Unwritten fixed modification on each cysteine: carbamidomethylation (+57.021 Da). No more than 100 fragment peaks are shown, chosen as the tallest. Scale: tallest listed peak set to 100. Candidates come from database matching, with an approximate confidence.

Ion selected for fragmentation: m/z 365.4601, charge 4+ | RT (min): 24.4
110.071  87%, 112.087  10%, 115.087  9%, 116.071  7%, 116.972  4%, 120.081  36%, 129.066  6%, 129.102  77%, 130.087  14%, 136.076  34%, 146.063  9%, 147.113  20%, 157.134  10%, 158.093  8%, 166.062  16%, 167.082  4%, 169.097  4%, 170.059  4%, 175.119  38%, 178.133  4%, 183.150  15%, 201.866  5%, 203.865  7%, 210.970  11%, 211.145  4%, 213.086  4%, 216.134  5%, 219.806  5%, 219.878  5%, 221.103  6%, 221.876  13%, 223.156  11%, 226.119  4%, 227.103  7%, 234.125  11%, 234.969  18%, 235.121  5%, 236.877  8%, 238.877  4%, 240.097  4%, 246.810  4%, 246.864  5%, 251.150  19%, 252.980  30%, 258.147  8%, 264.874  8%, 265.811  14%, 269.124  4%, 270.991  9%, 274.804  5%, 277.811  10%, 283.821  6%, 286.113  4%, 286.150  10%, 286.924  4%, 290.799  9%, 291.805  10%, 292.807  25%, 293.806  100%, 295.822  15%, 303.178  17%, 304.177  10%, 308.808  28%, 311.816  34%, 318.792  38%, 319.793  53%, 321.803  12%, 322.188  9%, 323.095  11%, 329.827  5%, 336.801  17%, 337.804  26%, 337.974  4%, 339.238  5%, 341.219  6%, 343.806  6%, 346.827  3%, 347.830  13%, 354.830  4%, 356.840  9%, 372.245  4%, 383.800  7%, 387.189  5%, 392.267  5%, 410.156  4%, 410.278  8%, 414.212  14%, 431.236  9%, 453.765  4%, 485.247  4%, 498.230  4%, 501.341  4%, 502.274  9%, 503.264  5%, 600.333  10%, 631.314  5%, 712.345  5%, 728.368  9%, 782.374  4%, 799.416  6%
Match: ALHPLKAPEAQQR, very strong, 99%
PTMs: none
Backbone bonds with an ion: 7 of 12
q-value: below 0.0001
Protein match: Brevican (BCAN, G1U8W5)
Order not fixed by the main ion series: A1-H3, P4-A7
Peaks accounted for: 110.071 [Imm-H], 175.119 [y1], 303.178 [y2], 414.212 [y3-NH3], 157.134 [a2], 112.087 [Imm-R-NH3], 304.177 [b3-H2O], 286.150 [y2-NH3], 502.274 [y4], 728.368 [y6], 431.236 [y3], 322.188 [b3], 158.093 [y1-NH3], 631.314 [y5], 485.247 [y4-NH3], 782.374 [y7-NH3]

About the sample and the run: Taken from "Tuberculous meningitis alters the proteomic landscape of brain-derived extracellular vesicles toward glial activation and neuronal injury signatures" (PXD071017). The origin of the sample is Oryctolagus cuniculus. Sample details: material: brain-derived extracellular vesicles. Digestion: trypsin. What were the spectra measured on? Orbitrap Exploris 240.